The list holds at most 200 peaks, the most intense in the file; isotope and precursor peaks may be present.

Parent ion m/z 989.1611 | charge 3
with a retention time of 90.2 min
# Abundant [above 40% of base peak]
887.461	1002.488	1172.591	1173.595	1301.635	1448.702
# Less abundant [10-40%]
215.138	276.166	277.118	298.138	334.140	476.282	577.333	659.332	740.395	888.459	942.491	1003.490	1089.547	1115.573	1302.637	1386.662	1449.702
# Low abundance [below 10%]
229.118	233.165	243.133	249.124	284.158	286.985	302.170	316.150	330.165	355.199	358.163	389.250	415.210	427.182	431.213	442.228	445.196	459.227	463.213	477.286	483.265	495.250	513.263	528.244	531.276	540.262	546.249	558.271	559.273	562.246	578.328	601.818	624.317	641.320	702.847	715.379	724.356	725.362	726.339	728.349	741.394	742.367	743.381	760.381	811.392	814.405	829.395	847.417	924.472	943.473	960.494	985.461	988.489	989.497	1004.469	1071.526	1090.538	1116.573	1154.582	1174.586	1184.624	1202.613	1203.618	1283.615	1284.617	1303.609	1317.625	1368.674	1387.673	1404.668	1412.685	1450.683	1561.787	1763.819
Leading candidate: TLSSAAQTSIEIDSLFEGIDFYTSITR
Certainty: near certain, 99%
Alternative assignments: none found
Modifications: none | Mass error: +0.4 ppm | Explained intensity: 84% | Bonds covered: 21 of 26 | Protein's organism: Aspergillus brasiliensis
Matched peaks:
* 215.138 = b2
* 229.118 = internal ID
* 243.133 = internal IE
* 249.124 = internal FE-CO
* 276.166 = y2
* 277.118 = internal FE
* 284.158 = b3-H2O
* 298.138 = internal IDS-H2O
* 302.170 = b3
* 316.150 = internal IDS
* 330.165 = internal SIE
* 334.140 = internal FEG
* 358.163 = internal EID
* 389.250 = y3
* 431.213 = internal TSIE
* 442.228 = b5-H2O
* 476.282 = y4
* 477.286 = y4 iso1
* 513.263 = b6-H2O
* 531.276 = b6
* 577.333 = y5
* 641.320 = b7-H2O
* 659.332 = b7
* 740.395 = y6
* 741.394 = y6 iso1
* 742.367 = b8-H2O
* 760.381 = b8
* 829.395 = b9-H2O
* 847.417 = b9
* 887.461 = y7
* 888.459 = y7 iso1
* 942.491 = b10-H2O
* 943.473 = b10-NH3
* 960.494 = b10
* 985.461 = y8-NH3
* 1002.488 = y8
* 1003.490 = y8 iso1
* 1071.526 = b11-H2O
* 1089.547 = b11
* 1115.573 = y9
* 1116.573 = y9 iso1
* 1154.582 = y10-H2O
* 1172.591 = y10
* 1173.595 = y10 iso1
* 1184.624 = b12-H2O
* 1202.613 = b12
* 1203.618 = b12 iso1
* 1283.615 = y11-H2O
* 1284.617 = y11-H2O iso1
* 1301.635 = y11
* 1302.637 = y11 iso1
* 1386.662 = b14-H2O
* 1387.673 = b14-H2O iso1
* 1448.702 = y12
* 1449.702 = y12 iso1
* 1561.787 = y13

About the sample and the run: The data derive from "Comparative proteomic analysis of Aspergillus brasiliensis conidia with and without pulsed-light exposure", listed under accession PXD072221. The sample material stems from Aspergillus brasiliensis CBS 101740. Sample conditions: strain: CBS 101740; material: conidia; treatment: pulsed light; dose: 1.24 J/cm2. Peptides were produced with trypsin as the protease. Spectra from Q Exactive HF.